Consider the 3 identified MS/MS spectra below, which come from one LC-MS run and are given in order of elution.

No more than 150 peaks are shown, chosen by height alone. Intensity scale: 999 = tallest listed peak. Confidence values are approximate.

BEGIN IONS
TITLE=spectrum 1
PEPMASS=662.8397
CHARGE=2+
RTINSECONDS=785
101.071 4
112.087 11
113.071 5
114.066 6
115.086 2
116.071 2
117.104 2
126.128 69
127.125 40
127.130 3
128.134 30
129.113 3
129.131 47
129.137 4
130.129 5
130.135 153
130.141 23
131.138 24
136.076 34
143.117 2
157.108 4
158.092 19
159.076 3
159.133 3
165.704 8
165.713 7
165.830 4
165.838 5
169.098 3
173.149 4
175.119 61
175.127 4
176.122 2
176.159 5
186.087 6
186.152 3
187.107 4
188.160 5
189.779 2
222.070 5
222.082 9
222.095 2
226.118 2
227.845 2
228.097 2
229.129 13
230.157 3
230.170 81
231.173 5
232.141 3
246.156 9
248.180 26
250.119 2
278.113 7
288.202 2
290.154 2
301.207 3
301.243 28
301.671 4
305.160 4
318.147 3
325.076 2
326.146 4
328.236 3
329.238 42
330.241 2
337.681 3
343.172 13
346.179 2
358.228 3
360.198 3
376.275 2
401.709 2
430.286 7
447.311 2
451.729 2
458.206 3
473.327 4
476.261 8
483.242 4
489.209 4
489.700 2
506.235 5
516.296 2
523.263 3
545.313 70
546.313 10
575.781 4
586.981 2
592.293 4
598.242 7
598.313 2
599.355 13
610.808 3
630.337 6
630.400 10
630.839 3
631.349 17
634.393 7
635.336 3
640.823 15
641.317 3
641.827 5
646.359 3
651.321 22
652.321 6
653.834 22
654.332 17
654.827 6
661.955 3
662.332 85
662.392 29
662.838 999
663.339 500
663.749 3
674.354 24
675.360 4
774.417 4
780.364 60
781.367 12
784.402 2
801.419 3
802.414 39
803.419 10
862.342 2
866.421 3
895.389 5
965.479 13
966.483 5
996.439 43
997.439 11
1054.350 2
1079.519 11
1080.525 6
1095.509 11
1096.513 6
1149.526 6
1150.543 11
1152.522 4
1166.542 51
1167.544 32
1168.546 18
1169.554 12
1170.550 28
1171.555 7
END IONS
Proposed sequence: [TMT6plex]-VTDEQYNAR [very strong, 99%]
Chemical formula: C53[13C]4H90N15[15N]O20 | Share of listed intensity explained: 81% | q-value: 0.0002 | Observed mass: 1323.665 Da
Peak annotations:
y1	175.119
y2	246.156
y3	360.198
y4	523.263
y5	651.321
y6	780.364
y7	895.389
y8	996.439
b1	329.238
b2	430.286
b3	545.313
b4	674.354
b5	802.414
b6	965.479
b7	1079.519
y1-18	157.108
y1-17	158.092
y2-17	229.129
y3-17	343.172
y4-17	506.235
b5-18	784.402
a1	301.243
a4	646.359
a5	774.417
p-18^2	653.834
p^2	662.838
int(NA)	186.087
int(YN-28)	250.119
int(YN)	278.113
immonium Q	101.071
immonium R-17	112.087
immonium R	129.113
immonium Y	136.076
intact tag	230.170
reporter ion	126.128
reporter ion	127.125
reporter ion	127.130
reporter ion	128.134
reporter ion	129.131
reporter ion	129.137
reporter ion	130.129
reporter ion	130.135
reporter ion	130.141
reporter ion	131.138
y1 M+1	176.122
intact tag M+1	231.173
b1 M+1	330.241
b3 M+1	546.313
y5 M+1	652.321
p-18^2 M+1	654.332
p^2 M+1	663.339
b4 M+1	675.360
y6 M+1	781.367
b5 M+1	803.419
b6 M+1	966.483
y8 M+1	997.439
b7 M+1	1080.525

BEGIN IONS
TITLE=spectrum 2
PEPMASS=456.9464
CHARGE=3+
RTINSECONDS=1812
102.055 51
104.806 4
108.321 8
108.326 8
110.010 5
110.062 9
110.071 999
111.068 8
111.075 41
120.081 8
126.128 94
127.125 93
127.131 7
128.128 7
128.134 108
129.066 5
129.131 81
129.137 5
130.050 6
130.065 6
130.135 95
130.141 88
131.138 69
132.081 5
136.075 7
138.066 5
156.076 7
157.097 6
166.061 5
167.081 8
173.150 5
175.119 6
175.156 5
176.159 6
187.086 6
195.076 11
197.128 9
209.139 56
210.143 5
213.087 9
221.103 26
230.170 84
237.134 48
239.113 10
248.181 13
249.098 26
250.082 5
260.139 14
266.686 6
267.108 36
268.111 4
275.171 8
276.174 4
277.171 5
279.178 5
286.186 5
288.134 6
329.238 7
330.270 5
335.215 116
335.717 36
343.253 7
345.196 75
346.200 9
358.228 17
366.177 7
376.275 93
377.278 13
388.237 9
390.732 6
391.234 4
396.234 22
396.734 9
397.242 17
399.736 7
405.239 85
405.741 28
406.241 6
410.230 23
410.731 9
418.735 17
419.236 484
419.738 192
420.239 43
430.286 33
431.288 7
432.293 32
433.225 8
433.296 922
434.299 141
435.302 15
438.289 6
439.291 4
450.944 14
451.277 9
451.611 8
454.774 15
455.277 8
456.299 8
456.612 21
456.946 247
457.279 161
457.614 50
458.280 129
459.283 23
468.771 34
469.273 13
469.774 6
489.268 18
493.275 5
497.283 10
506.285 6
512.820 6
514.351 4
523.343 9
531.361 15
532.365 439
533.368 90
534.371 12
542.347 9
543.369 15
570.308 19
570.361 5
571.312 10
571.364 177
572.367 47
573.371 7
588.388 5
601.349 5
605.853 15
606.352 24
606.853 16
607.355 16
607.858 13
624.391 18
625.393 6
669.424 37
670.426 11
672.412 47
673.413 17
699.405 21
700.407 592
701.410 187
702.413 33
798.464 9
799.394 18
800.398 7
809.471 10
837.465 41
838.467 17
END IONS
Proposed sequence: [TMT6plex]-DILEHVGK[TMT6plex] [very strong, 99%]
Chemical formula: C56[13C]8H107N13[15N]2O17 | Share of listed intensity explained: 87% | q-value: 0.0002 | Observed mass: 1367.817 Da
Peak annotations:
y1	376.275
y2	433.296
y3	532.365
y3^2	266.686
y4	669.424
y4^2	335.215
y5	798.464
y5^2	399.736
y7^2	512.820
b1	345.196
b3	571.364
b4	700.407
b5	837.465
b5^2	419.236
b6^2	468.771
b7^2	497.283
y3-18	514.351
y5-18^2	390.732
b5-18^2	410.230
a2	430.286
a3	543.369
a4	672.412
a5	809.471
p-18^3	450.944
p^3	456.946
int(VG)	157.097
int(HV-28)	209.139
int(HV)	237.134
int(EH-28)	239.113
int(EH-18)	249.098
int(EH)	267.108
int(EHV)	366.177
int(ILEH)	493.275
immonium E	102.055
immonium H	110.071
intact tag	230.170
reporter ion	126.128
reporter ion	127.125
reporter ion	127.131
reporter ion	128.128
reporter ion	128.134
reporter ion	129.131
reporter ion	129.137
reporter ion	130.135
reporter ion	130.141
reporter ion	131.138
immonium H M+1	111.075
int(HV-28) M+1	210.143
int(EH) M+1	268.111
y4^2 M+1	335.717
b1 M+1	346.200
y1 M+1	377.278
y5-18^2 M+1	391.234
b5-18^2 M+1	410.731
b5^2 M+1	419.738
b5^2 M+2	420.239
a2 M+1	431.288
y2 M+1	434.299
y2 M+2	435.302
p-18^3 M+1	451.277
p-18^3 M+2	451.611
p^3 M+1	457.279
p^3 M+2	457.614
b6^2 M+1	469.273
b6^2 M+2	469.774
y3 M+1	533.368
y3 M+2	534.371
b3 M+1	572.367
b3 M+2	573.371
y4 M+1	670.426
a4 M+1	673.413
b4 M+1	701.410
b4 M+2	702.413
b5 M+1	838.467

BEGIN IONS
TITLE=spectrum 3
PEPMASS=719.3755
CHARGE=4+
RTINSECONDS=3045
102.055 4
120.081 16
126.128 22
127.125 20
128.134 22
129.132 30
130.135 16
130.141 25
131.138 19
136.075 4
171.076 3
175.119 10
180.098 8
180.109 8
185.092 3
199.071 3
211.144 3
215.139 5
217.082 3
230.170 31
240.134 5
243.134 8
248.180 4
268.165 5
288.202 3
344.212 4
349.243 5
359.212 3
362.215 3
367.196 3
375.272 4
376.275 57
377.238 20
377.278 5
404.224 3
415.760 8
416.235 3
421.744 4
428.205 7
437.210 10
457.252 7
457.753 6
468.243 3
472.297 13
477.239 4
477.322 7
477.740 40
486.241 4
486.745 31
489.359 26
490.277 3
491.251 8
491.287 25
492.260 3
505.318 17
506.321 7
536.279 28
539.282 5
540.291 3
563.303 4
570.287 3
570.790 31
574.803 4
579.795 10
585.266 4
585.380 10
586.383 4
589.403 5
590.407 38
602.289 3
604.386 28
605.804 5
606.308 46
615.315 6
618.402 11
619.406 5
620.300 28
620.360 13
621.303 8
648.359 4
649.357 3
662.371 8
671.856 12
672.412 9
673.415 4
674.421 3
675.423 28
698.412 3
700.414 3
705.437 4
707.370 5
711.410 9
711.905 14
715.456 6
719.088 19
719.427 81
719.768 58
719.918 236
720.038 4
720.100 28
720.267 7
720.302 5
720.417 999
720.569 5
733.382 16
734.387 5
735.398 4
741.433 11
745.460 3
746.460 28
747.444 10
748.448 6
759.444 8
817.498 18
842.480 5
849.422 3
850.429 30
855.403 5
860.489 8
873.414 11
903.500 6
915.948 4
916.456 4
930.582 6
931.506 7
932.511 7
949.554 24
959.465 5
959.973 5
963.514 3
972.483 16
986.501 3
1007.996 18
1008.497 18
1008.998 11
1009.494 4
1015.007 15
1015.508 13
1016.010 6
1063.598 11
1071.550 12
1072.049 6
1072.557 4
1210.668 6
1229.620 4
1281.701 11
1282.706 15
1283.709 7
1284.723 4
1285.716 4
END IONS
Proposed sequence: [TMT6plex]-ELLSSTPSGPMRDELEGLIESTQR [very strong, 99%]
Chemical formula: C118[13C]4H205N32[15N]O44S | Share of listed intensity explained: 16% | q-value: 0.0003 | Observed mass: 2873.473 Da
Peak annotations:
y1	175.119
y3	404.224
y5	620.300
y6	733.382
y6^2	367.196
y16^2	915.948
y17^2	959.465
y18^2	1007.996
b1	359.212
b2	472.297
b3	585.380
b4	672.412
b5	759.444
b6	860.489
b16^2	986.501
b17^2	1015.007
b18^2	1071.550
y5-18	602.289
b5-18	741.433
b6-18	842.480
immonium E	102.055
intact tag	230.170
reporter ion	126.128
reporter ion	127.125
reporter ion	128.134
reporter ion	129.132
reporter ion	130.135
reporter ion	130.141
reporter ion	131.138
b3 M+1	586.383
y5 M+1	621.303
b4 M+1	673.415
b4 M+2	674.421
y6 M+1	734.387
y16^2 M+1	916.456
y17^2 M+1	959.973
y18^2 M+1	1008.497
y18^2 M+2	1008.998
y18^2 M+3	1009.494
b17^2 M+1	1015.508
b17^2 M+2	1016.010
b18^2 M+1	1072.049
b18^2 M+2	1072.557

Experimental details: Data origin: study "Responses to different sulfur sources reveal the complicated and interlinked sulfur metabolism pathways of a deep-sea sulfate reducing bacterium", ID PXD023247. The sample was obtained from Oceanidesulfovibrio marinus. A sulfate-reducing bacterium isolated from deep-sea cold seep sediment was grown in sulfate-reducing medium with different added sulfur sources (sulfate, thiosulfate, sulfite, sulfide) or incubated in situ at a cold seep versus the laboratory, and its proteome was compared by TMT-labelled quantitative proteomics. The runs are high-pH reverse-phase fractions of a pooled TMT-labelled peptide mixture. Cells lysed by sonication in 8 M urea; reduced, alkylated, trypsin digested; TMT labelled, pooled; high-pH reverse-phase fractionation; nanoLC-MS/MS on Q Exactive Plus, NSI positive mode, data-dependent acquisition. Proteolysis was carried out with trypsin. Which instrument and fragmentation? Q Exactive Plus and HCD.